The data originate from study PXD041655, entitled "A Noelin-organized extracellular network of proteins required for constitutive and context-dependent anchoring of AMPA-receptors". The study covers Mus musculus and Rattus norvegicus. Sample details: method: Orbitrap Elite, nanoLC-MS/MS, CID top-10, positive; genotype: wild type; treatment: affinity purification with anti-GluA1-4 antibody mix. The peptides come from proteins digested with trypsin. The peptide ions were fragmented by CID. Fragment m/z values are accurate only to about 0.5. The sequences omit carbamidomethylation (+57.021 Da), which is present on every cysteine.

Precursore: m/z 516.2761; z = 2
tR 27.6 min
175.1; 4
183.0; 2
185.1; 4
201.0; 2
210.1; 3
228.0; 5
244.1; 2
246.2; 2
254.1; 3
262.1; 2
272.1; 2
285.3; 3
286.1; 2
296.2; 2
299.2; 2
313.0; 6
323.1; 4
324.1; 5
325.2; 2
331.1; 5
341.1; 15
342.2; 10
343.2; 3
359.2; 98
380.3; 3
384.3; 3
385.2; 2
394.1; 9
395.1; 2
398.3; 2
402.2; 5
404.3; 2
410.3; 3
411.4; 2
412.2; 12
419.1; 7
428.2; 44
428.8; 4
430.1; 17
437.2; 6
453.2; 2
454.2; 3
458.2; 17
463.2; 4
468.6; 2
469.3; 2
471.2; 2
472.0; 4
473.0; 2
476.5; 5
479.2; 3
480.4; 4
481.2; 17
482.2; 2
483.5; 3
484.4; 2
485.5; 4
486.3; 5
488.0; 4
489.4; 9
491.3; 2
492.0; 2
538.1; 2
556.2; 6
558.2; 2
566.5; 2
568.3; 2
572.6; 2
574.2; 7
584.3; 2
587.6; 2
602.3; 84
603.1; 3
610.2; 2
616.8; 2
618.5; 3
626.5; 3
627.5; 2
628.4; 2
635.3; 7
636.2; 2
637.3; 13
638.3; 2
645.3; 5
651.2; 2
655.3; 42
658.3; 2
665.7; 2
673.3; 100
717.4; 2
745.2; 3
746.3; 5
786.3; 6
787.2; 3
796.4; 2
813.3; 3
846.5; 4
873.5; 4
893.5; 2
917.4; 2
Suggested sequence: NEDVKSALR
Posterior probability: 40%
Fragment ions: 175.1 -> y1; 244.1 -> b2; 458.2 -> b4; 568.3 -> b5-H2O; 655.3 -> b6-H2O; 331.1 -> a3; 430.1 -> a4; 341.1 -> b3-H2O or y3-H2O; 359.2 -> y3 or b3; 673.3 -> y6 or b6